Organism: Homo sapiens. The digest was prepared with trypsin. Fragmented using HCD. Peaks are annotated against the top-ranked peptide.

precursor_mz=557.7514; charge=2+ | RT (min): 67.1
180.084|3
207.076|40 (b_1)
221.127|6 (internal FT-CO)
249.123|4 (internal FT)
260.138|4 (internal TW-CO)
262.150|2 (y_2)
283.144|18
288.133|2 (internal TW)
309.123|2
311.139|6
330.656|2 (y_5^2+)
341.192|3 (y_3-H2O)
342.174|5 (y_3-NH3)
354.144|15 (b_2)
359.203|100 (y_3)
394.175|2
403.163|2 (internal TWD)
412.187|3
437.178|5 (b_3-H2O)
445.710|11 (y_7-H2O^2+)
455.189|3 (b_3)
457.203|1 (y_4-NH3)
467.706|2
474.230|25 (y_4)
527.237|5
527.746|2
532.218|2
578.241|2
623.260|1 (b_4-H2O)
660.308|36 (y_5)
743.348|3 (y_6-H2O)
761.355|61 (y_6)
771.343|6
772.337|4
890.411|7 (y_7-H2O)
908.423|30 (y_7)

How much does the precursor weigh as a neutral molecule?
The expression (m/z − 1.00728) × 2 evaluates to 1113.488 Da.

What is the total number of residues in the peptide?
Length: 8 residues.

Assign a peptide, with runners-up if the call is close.
(carb)-YFTWDPSR (0.99)

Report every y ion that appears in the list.
y2, y3, y4, y5, y6 and y7.